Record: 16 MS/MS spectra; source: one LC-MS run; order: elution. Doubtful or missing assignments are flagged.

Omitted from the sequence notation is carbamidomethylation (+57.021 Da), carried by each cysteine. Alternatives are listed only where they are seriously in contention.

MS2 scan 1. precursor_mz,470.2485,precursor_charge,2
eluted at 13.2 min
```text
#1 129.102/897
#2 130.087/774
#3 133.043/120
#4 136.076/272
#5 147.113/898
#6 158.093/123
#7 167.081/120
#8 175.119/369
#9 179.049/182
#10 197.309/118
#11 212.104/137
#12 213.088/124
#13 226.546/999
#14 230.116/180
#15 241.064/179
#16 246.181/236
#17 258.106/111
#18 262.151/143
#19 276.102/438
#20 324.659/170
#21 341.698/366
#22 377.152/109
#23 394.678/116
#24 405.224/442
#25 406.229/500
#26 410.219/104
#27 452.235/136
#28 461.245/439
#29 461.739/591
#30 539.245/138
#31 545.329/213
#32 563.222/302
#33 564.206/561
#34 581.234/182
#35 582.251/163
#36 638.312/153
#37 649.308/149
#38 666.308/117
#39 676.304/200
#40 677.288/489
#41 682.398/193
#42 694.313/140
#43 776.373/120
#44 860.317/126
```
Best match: QEHGEIVK
Confidence: 0.80
Alternative assignments: none found
Fragment matches:
y(1): 147.113
y(1)-H2O: 129.102
y(1)-NH3: 130.087
p-NH3++: 461.739
b(5)-NH3: 564.206
b(6)-NH3: 677.288
p-H2O++: 461.245
y(6)++: 341.698
b(5)-H2O: 563.222
y(2): 246.181
y(5): 545.329
b(6)-H2O: 676.304
y(6): 682.398
b(5): 581.234
a(2): 230.116
b(6): 694.313
b(2): 258.106
b(3)-H2O: 377.152

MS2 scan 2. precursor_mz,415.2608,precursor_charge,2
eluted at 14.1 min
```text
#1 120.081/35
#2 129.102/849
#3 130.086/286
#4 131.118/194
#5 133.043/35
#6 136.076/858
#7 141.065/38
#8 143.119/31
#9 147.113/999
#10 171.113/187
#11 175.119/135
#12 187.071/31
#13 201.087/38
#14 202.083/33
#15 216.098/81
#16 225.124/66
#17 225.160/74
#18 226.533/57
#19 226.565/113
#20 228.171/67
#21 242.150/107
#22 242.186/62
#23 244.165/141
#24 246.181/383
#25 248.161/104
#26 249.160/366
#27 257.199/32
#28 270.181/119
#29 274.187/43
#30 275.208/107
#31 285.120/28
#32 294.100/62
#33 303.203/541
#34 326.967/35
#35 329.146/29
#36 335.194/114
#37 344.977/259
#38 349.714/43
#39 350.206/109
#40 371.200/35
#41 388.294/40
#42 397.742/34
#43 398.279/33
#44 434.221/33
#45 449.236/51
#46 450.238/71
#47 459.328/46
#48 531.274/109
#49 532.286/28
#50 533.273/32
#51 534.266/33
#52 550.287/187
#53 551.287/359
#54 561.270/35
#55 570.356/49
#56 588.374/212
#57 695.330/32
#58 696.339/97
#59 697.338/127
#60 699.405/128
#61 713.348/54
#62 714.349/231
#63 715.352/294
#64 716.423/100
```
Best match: LQEALKK
Confidence: 0.95
Alternative assignments: none found
Monoisotopic mass: 828.5069 Da; Precursor mass error: +0.2 ppm; Intensity explained: 34%; Bonds covered: 6 of 6; Protein match: Formiminotransferase-cyclodeaminase (CBS1_04745, A0ABX5QUM4)
Fragment matches:
y(1): 147.113
y(1)-H2O: 129.102
y(1)-NH3: 130.086
y(5): 588.374
y(6)-NH3: 699.405
y(6)-NH3++: 350.206
b(2): 242.150
y(2): 275.208
y(6): 716.423
b(2)-NH3: 225.124
y(5)-H2O: 570.356
y(4): 459.328
y(6)-H2O++: 349.714
y(3): 388.294
y(2)-H2O: 257.199
internal QEA: 329.146

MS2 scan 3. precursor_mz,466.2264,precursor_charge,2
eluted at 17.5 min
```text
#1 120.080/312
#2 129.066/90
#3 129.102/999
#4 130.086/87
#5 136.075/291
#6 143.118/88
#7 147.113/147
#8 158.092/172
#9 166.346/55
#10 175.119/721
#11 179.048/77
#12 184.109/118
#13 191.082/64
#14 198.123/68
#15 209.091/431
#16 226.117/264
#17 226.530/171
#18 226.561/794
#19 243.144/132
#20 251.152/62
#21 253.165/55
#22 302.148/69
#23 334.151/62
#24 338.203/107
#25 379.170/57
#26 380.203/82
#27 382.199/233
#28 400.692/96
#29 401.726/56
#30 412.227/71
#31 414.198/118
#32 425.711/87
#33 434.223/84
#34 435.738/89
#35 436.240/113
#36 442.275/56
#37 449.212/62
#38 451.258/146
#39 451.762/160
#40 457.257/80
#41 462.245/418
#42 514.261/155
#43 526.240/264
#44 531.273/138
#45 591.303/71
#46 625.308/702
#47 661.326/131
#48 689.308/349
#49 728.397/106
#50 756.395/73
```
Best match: NKYFGM(+15.99)R
Confidence: 0.65
Alternative assignments: none found
Fragment matches:
y(1): 175.119
y(5)-CH4SO: 625.308
y(4)-CH4SO: 462.245
y(5): 689.308
immonium F: 120.080
immonium Y: 136.075
b(2)-NH3: 226.117
y(4): 526.240
y(1)-NH3: 158.092
b(2): 243.144
y(6)-NH3++: 400.692
p-CH4SO++: 434.223
y(3): 379.170

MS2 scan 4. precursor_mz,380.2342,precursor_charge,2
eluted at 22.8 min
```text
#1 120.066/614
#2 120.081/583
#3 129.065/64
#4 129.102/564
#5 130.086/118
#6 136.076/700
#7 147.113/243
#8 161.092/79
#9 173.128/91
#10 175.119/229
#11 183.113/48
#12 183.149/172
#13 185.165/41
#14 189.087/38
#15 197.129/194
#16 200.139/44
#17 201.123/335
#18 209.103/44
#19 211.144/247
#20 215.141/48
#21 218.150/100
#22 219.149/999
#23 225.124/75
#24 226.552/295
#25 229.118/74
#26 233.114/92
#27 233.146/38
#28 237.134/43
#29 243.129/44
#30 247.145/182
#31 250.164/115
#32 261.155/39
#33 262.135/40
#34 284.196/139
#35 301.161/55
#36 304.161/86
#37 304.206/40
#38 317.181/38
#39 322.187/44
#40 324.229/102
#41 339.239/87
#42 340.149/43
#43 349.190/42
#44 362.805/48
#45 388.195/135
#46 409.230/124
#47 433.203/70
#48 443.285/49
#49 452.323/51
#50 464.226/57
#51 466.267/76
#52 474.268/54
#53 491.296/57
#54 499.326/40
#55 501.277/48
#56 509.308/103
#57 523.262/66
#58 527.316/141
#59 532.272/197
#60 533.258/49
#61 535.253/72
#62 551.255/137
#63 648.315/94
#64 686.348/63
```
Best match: no confident match

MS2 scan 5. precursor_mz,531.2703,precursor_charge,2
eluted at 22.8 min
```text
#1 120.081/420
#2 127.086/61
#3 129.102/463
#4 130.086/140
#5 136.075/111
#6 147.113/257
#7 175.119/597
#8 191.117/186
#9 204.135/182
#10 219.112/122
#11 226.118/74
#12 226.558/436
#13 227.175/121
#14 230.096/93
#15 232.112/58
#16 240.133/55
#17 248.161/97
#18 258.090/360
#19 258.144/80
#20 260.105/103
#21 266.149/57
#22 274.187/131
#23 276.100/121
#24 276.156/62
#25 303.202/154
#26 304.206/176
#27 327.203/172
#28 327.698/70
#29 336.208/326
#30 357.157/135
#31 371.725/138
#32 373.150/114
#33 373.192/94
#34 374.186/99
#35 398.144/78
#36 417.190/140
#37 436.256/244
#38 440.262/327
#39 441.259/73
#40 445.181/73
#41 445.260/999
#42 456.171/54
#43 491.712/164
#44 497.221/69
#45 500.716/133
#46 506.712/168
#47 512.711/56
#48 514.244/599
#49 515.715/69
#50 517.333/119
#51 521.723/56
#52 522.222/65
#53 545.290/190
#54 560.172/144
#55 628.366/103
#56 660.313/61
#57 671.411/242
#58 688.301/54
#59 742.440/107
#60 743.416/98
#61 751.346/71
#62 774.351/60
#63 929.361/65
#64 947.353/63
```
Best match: not identified

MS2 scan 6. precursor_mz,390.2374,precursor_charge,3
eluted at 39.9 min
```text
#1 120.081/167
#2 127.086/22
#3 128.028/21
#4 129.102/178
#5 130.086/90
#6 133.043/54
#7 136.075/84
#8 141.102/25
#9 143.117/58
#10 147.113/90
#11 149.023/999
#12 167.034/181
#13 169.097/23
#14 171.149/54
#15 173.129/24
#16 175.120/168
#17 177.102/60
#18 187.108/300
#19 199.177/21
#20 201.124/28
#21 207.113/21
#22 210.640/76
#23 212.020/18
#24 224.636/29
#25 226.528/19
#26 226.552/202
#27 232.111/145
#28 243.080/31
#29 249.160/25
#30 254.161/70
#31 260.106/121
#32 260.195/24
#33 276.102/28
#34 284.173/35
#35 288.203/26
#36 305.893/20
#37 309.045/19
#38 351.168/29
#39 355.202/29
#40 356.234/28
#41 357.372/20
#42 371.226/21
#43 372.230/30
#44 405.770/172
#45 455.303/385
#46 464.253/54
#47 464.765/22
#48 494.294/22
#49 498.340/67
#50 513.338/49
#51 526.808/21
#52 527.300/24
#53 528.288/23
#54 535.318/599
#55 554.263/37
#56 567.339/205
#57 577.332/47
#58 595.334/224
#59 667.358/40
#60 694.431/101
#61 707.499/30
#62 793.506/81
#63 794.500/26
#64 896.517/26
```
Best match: VCVVGRPILR
Confidence: 0.99
Alternative assignments: none found
Monoisotopic mass: 1167.6910 Da; Precursor mass error: -0.6 ppm; Intensity explained: 33%; Bonds covered: 7 of 9; Protein match: Signal peptidase I (CBS1_01365, A0ABX5QQ93)
Fragment matches:
y(9)++: 535.318
y(8)++: 455.303
y(7)++: 405.770
y(1): 175.120
a(2): 232.111
b(2): 260.106
y(6)-NH3: 694.431
y(7)-NH3: 793.506
y(4): 498.340
immonium C(cam): 133.043
y(6)++: 356.234
y(2): 288.203
y(9)-NH3++: 526.808

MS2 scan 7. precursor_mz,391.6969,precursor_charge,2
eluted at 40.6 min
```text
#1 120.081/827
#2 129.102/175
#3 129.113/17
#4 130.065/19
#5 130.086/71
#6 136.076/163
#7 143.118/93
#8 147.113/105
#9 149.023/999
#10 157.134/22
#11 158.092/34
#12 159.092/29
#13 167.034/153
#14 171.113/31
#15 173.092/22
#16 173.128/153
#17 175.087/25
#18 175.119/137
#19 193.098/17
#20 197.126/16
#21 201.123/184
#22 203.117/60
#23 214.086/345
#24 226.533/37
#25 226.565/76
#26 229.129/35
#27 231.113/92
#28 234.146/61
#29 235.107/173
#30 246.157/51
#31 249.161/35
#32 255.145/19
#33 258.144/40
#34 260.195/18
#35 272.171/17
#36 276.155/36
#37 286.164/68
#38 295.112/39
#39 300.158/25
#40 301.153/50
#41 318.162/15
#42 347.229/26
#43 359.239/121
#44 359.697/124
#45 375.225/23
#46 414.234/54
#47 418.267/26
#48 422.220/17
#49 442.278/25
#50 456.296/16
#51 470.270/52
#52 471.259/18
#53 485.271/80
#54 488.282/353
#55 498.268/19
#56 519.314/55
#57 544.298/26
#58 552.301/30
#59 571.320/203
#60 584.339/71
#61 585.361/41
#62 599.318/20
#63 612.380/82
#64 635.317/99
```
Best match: unknown

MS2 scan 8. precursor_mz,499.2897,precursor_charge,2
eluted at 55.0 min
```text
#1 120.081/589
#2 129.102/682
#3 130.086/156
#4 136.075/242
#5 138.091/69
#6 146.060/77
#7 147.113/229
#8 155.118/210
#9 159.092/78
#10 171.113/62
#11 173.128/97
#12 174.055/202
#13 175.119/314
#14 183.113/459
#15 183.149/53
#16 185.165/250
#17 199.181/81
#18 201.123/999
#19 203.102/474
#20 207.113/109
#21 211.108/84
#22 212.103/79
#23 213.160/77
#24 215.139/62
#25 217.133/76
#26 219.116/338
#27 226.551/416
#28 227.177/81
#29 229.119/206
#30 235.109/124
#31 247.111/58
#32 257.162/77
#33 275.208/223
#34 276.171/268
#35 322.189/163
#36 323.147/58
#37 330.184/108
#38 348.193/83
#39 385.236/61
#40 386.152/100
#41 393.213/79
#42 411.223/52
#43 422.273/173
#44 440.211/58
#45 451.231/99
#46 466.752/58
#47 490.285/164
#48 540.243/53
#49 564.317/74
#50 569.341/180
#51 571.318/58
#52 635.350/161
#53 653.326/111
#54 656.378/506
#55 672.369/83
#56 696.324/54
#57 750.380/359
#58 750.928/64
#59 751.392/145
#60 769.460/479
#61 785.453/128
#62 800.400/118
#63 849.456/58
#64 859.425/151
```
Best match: not identified

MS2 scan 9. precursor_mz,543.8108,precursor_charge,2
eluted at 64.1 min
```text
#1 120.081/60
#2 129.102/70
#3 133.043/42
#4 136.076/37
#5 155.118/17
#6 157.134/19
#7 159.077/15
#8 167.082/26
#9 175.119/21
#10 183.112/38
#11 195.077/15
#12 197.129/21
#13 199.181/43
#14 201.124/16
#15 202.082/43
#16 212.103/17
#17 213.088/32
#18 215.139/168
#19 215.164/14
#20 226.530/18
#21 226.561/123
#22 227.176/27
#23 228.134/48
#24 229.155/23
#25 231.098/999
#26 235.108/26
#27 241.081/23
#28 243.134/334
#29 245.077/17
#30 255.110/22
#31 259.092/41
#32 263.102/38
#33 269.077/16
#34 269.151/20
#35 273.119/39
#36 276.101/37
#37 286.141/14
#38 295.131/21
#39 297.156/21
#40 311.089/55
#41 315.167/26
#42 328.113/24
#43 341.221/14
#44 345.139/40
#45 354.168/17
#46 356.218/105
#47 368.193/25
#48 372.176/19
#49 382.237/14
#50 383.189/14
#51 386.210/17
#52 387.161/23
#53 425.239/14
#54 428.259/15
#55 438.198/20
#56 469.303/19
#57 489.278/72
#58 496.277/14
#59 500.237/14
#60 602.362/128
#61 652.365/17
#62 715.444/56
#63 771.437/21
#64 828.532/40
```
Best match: EELIISNLR
Confidence: 0.80
Alternative assignments: none found
Fragment matches:
a(2): 231.098
internal EL: 243.134
internal EL-CO: 215.139
y(5): 602.362
internal ELI: 356.218
y(4): 489.278
y(6): 715.444
internal NL: 228.134
internal LI-CO: 199.181
internal SN: 202.082
b(2): 259.092
y(7): 828.532
internal IS-H2O: 183.112
internal LI: 227.176
internal ISN: 315.167
b(2)-H2O: 241.081
internal ISN-H2O: 297.156
y(1): 175.119
internal ELII: 469.303
b(3): 372.176
b(3)-H2O: 354.168
internal IS: 201.124

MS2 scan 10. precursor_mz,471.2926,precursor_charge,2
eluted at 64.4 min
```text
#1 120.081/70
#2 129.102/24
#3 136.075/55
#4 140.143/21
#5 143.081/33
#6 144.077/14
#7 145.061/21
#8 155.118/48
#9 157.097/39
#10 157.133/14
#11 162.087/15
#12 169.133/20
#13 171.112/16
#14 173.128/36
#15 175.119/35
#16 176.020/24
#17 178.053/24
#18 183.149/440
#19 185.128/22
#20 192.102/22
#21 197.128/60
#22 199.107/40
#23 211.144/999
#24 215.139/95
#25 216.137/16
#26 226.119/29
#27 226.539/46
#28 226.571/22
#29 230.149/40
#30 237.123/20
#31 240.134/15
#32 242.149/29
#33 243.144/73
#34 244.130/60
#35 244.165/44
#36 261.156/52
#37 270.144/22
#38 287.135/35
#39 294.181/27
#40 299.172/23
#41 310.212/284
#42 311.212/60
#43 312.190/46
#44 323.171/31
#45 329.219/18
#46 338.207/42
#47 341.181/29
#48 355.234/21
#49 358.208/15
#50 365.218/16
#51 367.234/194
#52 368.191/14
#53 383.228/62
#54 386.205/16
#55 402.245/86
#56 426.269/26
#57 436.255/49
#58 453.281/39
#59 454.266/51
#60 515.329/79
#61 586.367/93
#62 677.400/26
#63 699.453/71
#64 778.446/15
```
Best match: ELLALGVAR
Confidence: 0.80
Alternative assignments: none found
Fragment matches:
a(2): 215.139
y(6): 586.367
y(4): 402.245
y(5): 515.329
y(7): 699.453
b(3)-H2O: 338.207
y(1): 175.119

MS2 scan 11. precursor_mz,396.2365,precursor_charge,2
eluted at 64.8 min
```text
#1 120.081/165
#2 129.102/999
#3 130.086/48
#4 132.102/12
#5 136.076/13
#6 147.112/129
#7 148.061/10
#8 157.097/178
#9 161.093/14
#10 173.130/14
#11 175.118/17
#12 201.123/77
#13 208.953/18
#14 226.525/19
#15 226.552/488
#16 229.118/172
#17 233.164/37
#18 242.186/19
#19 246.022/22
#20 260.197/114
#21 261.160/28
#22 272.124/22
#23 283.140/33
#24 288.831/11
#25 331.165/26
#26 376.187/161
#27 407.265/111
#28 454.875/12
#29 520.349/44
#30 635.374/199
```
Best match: GVDIFLK
Confidence: 0.90
Alternative assignments: none found
Monoisotopic mass: 790.4589 Da; Precursor mass error: -0.6 ppm; Intensity explained: 78%; Bonds covered: 5 of 6; Protein match: Glycosyl transferase family 1 domain-containing protein (CBS1_08505, A0ABX5QTI8)
Fragment matches:
a(2): 129.102
y(5): 635.374
b(2): 157.097
internal DI: 229.118
immonium F: 120.081
internal DIF: 376.187
y(1): 147.112
y(2): 260.197
y(3): 407.265
internal DI-CO: 201.123
y(1)-NH3: 130.086
y(4): 520.349
internal IF-CO: 233.164
internal IF: 261.160
b(3): 272.124
y(2)-H2O: 242.186

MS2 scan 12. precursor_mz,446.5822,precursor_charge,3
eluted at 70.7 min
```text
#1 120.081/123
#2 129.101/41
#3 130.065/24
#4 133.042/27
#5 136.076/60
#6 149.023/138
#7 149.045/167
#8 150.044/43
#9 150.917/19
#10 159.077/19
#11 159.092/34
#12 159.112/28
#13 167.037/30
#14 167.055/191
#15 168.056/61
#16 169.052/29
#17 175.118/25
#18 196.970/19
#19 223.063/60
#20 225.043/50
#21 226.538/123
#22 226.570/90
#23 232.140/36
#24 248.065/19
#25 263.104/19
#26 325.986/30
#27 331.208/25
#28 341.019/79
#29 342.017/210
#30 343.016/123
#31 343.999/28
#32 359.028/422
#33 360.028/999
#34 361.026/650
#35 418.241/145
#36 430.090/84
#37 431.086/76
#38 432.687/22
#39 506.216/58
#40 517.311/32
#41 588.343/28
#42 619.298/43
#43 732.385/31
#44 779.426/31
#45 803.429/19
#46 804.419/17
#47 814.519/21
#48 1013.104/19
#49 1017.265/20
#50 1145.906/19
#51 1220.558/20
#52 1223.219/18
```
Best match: EAWHILAVSVGR
Confidence: 0.90
Alternative assignments: none found
Monoisotopic mass: 1336.7252 Da; Precursor mass error: -0.3 ppm; Intensity explained: 10%; Bonds covered: 7 of 11; Protein match: ROK family transcriptional regulator (CBS1_00245, A0ABX5QPI0)
Fragment matches:
y(4): 418.241
b(4)-H2O: 506.216
b(5)-H2O: 619.298
y(2): 232.140
immonium W: 159.092
y(5): 517.311
b(6)-H2O: 732.385
y(6): 588.343
y(1): 175.118
y(3): 331.208
y(8): 814.519
b(7)-H2O: 803.429

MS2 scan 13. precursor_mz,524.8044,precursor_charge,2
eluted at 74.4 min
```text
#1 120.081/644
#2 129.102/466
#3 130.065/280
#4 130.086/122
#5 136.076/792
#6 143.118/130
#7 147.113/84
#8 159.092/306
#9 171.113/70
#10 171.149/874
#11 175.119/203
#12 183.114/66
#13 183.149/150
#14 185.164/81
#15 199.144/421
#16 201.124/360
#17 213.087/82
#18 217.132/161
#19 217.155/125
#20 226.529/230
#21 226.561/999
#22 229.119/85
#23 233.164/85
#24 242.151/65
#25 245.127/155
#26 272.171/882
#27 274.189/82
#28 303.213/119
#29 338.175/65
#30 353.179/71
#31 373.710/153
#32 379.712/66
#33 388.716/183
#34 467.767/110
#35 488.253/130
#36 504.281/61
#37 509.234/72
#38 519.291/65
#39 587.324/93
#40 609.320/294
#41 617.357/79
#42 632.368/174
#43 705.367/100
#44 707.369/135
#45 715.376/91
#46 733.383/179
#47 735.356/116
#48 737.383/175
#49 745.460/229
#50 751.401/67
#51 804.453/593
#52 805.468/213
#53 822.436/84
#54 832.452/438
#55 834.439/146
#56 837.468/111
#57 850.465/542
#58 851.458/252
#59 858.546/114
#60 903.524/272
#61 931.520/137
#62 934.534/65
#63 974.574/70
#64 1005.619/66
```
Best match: no reliable match

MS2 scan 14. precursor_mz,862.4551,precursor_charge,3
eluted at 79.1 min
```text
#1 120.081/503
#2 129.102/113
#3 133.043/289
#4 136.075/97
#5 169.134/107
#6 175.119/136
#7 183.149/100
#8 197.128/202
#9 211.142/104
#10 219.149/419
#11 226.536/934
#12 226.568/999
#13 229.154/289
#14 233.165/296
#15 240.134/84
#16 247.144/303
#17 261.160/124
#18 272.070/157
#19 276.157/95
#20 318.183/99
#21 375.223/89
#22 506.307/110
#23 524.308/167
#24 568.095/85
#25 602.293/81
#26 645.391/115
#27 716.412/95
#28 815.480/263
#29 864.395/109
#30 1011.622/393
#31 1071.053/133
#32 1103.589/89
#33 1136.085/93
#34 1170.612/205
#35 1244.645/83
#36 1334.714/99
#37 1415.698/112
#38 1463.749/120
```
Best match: no peptide assigned

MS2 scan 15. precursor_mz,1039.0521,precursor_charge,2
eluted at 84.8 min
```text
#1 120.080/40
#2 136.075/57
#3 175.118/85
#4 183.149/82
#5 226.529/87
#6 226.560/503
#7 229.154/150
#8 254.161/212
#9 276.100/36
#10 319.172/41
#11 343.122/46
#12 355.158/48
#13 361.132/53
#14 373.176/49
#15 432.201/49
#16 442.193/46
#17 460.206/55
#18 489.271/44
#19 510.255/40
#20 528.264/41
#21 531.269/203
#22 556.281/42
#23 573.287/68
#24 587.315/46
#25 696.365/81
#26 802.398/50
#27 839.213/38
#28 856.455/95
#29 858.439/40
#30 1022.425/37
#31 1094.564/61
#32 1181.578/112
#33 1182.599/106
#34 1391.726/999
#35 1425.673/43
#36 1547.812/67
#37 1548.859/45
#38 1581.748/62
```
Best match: not identified

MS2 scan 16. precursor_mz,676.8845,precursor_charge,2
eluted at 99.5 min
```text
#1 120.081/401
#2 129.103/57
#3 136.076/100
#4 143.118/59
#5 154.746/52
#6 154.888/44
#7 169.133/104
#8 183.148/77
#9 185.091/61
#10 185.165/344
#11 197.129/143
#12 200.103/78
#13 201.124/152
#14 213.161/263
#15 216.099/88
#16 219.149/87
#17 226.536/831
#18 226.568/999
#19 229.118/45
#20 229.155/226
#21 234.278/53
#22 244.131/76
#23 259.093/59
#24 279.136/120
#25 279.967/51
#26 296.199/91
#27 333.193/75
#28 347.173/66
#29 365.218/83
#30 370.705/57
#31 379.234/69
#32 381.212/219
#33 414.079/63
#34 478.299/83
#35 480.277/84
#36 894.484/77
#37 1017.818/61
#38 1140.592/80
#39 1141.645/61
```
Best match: VIVFDVFSLWK
Confidence: 0.40
Alternative assignments: none found
Fragment matches:
immonium F: 120.081
a(2): 185.165
b(2): 213.161
y(9): 1140.592
y(7): 894.484
y(2): 333.193
y(1)-H2O: 129.103

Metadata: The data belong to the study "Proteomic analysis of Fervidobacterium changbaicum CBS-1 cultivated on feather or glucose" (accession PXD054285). Sample origin: Fervidobacterium changbaicum. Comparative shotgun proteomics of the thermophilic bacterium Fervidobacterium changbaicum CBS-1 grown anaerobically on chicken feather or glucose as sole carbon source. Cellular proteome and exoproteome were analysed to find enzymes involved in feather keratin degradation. Bead-beating protein extraction, short SDS-PAGE migration, single band excision, cysteine alkylation, trypsin digestion; Exploris 480 data-dependent acquisition, label-free spectral counting. Conditions of this sample: strain: CBS-1; genome: CP026721. The digesting enzyme was trypsin. Spectra were acquired on Orbitrap Exploris 480.